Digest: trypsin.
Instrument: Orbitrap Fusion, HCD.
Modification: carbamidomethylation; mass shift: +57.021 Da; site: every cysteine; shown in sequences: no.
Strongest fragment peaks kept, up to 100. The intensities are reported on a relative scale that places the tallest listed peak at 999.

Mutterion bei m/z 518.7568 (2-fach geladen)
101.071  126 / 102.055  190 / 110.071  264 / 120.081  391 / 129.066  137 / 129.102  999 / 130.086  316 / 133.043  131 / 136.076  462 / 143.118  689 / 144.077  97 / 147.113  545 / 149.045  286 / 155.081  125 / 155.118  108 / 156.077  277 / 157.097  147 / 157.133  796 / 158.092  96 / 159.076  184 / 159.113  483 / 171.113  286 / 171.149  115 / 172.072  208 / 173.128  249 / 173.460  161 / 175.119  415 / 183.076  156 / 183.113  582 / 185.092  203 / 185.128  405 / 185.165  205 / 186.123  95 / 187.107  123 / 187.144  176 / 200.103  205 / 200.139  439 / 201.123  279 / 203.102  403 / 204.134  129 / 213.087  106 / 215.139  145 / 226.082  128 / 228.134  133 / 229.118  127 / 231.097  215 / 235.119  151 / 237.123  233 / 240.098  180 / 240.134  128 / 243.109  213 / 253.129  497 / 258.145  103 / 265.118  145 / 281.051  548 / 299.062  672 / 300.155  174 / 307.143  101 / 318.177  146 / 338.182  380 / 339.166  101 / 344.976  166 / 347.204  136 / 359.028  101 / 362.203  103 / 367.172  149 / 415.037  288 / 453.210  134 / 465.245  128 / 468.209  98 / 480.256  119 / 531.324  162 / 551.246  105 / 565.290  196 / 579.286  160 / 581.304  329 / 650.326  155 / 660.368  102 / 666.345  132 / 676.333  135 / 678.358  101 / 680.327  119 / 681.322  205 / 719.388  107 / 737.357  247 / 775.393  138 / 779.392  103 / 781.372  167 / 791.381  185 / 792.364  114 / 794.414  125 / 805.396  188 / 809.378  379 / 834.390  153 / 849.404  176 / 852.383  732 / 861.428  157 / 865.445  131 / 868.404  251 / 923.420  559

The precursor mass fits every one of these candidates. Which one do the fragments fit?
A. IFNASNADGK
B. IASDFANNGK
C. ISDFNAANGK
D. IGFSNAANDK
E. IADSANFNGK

(E)
Matched b and y ions per candidate: 3 for A, 7 for B, 5 for C, 4 for D and 11 for E.

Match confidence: very strong, 99%
Peak labels:
y1 147.113
y2 204.134
y3 318.177
y4 465.245
y5 579.286
y6 650.326
y7 737.357
y8 852.383
y9 923.420
b2 185.128
b3 300.155
y1-H2O 129.102
y1-NH3 130.086
y2-H2O 186.123
y2-NH3 187.107
y9-H2O++ 453.210
a2 157.133
imm(F) 120.081